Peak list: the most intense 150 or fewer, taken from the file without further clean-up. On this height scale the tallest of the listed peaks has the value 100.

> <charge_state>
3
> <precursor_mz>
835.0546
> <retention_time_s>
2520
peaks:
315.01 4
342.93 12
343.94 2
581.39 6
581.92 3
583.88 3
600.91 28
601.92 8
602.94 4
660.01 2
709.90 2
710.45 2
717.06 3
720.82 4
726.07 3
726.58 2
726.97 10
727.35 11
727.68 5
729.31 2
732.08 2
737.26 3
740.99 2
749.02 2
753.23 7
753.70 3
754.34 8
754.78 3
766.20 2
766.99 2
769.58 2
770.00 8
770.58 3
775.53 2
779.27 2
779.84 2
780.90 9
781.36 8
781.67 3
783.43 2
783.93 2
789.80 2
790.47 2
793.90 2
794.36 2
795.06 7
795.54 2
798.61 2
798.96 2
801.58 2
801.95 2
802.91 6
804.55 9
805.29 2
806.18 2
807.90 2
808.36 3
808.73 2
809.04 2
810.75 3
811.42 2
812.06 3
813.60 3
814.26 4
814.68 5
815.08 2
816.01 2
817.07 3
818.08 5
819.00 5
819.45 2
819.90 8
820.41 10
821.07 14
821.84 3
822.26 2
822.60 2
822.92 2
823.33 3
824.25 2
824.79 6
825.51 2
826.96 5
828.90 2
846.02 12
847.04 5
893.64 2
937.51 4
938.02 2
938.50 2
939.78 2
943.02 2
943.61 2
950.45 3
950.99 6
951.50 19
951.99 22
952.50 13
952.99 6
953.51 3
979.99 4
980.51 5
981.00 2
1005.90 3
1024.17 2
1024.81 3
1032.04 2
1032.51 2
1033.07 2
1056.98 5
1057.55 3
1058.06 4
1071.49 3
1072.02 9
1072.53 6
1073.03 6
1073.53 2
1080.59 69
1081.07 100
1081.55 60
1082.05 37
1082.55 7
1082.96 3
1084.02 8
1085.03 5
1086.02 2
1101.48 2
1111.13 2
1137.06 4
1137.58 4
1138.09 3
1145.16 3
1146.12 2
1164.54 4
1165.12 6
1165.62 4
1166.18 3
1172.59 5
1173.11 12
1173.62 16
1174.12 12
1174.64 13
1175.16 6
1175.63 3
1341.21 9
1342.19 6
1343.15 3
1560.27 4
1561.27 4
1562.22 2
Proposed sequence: [TMT6plex]-LPYGGQ[Deamidated]C[Carbamidomethyl]RPC[Carbamidomethyl]PC[Carbamidomethyl]PEGPGSQR
How sure: toss-up, 60%
Next best: [TMT6plex]-LPYGGQC[Carbamidomethyl]RPC[Carbamidomethyl]PC[Carbamidomethyl]PEGPGSQ[Deamidated]R, long shot, 25%
Source protein: Laminin subunit beta-2 (LAMB2, P55268)
Residues: 918-937
Peaks accounted for, assuming the first: 342.93 b1; 600.91 y6; 601.92 y6 13C; 717.06 b5; 820.41 y14-H2O^2 or y14-NH3^2; 846.02 b6; 847.04 b6 13C; 951.99 b14^2; 1072.02 y19-H2O^2 or y19-NH3^2; 1081.07 y19^2; 1084.02 y10; 1085.03 y10 13C; 1341.21 y12; 1342.19 y12 13C

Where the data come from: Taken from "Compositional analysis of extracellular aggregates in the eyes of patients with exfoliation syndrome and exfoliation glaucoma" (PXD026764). The specimen is from Homo sapiens. The sample: material: lens capsule; fraction: 23% acetonitrile elution step. Proteins were proteolysed with trypsin. How were the spectra acquired? On Orbitrap Fusion, using CID. Low-resolution MS/MS; allow 0.5 m/z on fragment masses.